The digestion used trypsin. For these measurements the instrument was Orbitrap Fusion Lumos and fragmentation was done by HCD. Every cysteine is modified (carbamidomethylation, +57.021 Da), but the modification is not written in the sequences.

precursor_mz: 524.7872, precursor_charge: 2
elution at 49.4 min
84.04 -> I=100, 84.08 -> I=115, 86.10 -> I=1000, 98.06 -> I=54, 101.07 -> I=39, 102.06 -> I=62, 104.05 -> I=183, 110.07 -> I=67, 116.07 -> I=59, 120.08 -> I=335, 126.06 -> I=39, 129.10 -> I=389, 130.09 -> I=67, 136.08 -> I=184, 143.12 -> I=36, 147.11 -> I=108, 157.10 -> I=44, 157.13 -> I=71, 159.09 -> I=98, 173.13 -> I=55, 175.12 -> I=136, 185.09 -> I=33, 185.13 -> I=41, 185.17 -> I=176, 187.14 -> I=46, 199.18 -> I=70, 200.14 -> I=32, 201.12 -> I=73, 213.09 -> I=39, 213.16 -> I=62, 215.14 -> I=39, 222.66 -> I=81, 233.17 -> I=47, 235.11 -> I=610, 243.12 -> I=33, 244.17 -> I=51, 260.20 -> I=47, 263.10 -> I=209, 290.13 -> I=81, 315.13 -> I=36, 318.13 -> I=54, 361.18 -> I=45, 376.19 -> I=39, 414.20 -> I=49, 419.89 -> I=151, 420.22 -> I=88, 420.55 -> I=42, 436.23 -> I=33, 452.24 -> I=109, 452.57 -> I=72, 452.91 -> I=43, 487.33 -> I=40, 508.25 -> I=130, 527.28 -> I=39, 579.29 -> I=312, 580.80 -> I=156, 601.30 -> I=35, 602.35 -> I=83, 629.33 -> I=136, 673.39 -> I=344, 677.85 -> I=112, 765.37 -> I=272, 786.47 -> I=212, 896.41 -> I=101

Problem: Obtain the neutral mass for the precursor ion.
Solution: Using (m/z − 1.00728) × 2, the mass is 1047.560 Da.

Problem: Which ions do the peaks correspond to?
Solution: y1 +K (147.11), y2 +L (260.20), y4 +QV (487.33), y4^2+ (244.17), y5 +D (602.35), y6 +A (673.39), y7 +I (786.47), b2 +DF (263.10), b3 +I (376.19), y1-18 (129.10), y1-17 (130.09), a2 (235.11), int(IA-28) (157.13), int(IA) (185.13), int(VL-28) (185.17), int(VL) (213.16), int(ADQ) (315.13), int(ADQV) (414.20), imm. Q-17 (84.04), imm. K-17 (84.08), imm. L/I (86.10), imm. Q (101.07), imm. F (120.08)

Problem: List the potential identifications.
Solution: DFIADQVLK
Match confidence: 0.99
Competing matches: none found

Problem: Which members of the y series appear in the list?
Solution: y1, y2, y4, y5, y6 and y7.

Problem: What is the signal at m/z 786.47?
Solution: Identity of m/z 786.47: y7 - the last 7 residues (IADQVLK), charge 1+.

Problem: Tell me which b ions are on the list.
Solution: b2 and b3.

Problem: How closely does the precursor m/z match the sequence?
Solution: Taking 524.7873 as the calculated m/z, the error equals -0.2 ppm.